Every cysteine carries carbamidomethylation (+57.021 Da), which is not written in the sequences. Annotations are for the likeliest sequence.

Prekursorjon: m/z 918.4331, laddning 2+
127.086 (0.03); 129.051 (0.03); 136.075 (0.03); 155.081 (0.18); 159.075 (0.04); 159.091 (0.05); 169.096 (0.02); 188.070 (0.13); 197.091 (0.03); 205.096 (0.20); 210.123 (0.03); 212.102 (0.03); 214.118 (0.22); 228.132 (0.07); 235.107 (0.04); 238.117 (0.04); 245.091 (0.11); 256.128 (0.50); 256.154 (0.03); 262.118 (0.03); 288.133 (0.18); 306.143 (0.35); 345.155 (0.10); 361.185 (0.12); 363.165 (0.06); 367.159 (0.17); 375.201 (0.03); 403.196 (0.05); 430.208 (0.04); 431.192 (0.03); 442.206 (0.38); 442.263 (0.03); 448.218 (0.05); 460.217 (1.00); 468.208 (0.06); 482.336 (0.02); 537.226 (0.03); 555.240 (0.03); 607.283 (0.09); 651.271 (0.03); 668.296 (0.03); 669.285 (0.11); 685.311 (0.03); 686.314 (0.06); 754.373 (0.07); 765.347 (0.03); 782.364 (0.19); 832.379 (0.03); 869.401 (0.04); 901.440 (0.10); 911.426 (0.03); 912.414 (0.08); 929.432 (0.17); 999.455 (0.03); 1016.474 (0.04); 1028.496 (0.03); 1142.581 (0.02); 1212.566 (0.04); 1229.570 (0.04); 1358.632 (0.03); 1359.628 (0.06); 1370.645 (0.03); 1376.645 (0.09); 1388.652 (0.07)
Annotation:
y1 +W	205.096
y2 +T	306.143
y3 +G	363.165
y4 +P	460.217
y5 +F	607.283
y13	1388.652
b2 +VN	214.118
b3 +F	361.185
b4 +S	448.218
b12	1229.570
b13 +F	1376.645
y2-H2O	288.133
y3-H2O	345.155
y4-H2O	442.206
b2-NH3	197.091
b4-H2O	430.208
b4-NH3	431.192
b13-H2O	1358.632
PG-CO internal	127.086
PG internal	155.081
GT internal	159.075
NL internal	228.132
FS internal	235.107
PGT-H2O internal	238.117
PGT internal	256.128
NF internal	262.118
PPGD internal	367.159
NLF internal	375.201
FPGT internal	403.196
PPGDT internal	468.208
PPGDTS internal	555.240
immonium W	159.091
Proposed sequence: VNFSPPGDTSNLFPGTW (confident, 99%)
Mass error: -0.5 ppm; Bonds covered: 8 of 16; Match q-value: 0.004; Order not fixed by the main ion series: V1-N2, P5-L12

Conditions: Sample details: material: liver. For digestion, trypsin was used. The experiment used HCD for fragmentation.